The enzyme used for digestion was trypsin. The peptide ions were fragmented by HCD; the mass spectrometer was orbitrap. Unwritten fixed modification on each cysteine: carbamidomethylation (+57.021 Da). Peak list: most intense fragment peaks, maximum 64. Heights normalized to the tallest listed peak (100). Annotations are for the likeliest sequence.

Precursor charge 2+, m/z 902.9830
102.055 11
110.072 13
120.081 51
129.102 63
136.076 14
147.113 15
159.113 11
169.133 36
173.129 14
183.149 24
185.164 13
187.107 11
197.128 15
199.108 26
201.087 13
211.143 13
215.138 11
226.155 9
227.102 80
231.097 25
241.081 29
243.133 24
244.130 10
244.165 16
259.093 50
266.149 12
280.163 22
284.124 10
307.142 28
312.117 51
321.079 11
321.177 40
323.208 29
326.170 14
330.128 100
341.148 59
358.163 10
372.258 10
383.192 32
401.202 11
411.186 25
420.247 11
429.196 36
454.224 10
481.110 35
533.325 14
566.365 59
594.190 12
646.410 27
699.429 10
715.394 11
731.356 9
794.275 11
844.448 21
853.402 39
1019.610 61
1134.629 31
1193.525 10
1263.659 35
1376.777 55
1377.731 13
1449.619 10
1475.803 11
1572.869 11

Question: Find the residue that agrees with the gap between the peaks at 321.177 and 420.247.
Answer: The observed gap, 99.070, agrees with the residue mass of valine (V), 99.068.

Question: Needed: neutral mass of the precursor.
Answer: With 1.00728 as the proton mass, (m/z − 1.00728) × 2 = 1803.951 Da.

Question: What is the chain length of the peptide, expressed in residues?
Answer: A total of 16 residues.

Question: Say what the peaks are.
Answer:
y_1 147.113
y_3 321.177
y_4 420.247
y_5 533.325
y_6 646.410
y_9 1019.610
y_10 1134.629
y_11 1263.659
y_12 1376.777
b_2 259.093
b_3 330.128
b_4 429.196
y_1-H2O 129.102
b_2-H2O 241.081
b_3-H2O 312.117
b_4-H2O 411.186
a_1 102.055
a_2 231.097
a_4 401.202
int(LED) 358.163
Imm-Y 136.076

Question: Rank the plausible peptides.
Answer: Q(deam)EAVLEDPYILLVSSK
Certainty: 99%

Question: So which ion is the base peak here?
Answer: m/z 330.128, ion b_3, the first 3 residues (QEA), charge 1+.